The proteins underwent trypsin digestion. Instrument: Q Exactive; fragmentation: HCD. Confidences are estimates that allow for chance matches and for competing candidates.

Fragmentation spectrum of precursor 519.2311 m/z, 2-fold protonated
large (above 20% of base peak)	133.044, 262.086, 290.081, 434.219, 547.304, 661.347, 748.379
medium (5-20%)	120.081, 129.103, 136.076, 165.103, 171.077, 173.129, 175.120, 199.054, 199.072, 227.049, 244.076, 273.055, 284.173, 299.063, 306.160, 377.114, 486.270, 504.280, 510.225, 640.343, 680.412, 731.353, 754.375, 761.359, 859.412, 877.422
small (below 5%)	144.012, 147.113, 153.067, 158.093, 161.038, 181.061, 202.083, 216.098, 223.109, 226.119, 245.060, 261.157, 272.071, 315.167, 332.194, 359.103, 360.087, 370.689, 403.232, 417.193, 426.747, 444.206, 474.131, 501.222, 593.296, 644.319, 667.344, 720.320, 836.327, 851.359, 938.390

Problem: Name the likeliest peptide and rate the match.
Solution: C(+57.02)ESNLQMR
Confidence in the match: near certain

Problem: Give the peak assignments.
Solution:
mz,ion
133.04,a1+
158.09,y1-NH3+
175.12,y1+
202.08,internal-SN
262.09,a2+
272.07,b2-H2O+
290.08,b2+
306.16,y2+
315.17,internal-SNL
359.10,b3-H2O+
377.11,b3+
417.19,y3-NH3+
434.22,y3+
474.13,b4-NH3+
510.23,p-H2O++
547.30,y4+
644.32,y5-NH3+
661.35,y5+
731.35,y6-NH3+
748.38,y6+
859.41,y7-H2O+
877.42,y7+

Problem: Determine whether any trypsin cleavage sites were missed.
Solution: No, none.

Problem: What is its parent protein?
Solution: Integrin alpha-3 (ITGA3, P26006), residues 621 to 628.

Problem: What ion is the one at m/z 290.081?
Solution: What appears at m/z 290.081 is b2+, namely the first 2 residues (CE), charge 1+.

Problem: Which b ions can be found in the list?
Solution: b2 and b3.